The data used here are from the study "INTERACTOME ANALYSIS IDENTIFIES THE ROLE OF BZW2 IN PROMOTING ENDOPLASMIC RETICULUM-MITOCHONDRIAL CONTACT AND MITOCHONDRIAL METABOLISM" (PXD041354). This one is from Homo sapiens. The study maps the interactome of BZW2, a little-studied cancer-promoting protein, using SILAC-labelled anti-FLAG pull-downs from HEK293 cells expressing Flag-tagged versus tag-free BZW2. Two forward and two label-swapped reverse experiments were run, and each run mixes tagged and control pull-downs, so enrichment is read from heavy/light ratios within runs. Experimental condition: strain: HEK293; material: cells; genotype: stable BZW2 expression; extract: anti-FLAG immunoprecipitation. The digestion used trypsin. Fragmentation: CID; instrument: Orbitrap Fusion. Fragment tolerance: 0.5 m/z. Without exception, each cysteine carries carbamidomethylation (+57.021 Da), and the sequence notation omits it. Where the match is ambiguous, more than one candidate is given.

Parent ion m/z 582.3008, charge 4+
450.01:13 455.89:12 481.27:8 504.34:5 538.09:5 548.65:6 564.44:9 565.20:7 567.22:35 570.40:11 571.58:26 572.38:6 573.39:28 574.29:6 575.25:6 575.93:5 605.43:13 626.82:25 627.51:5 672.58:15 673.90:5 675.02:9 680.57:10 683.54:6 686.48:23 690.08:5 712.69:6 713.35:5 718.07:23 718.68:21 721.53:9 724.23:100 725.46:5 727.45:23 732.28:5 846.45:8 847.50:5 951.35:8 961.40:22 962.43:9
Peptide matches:
- (+43.01)-IITHPNFNGNTLDNDIMLIK (0.65)
Neutral mass: 2325.174 Da
Marked peaks: 481.27 y8(2+), 504.34 y4, 567.22 b10-18(2+), 605.43 b5, 626.82 b11(2+), 673.90 y12(2+), 683.54 b12(2+), 686.48 y18(3+), 724.23 y19(3+), 846.45 y7, 847.50 y7 M+1, 961.40 y8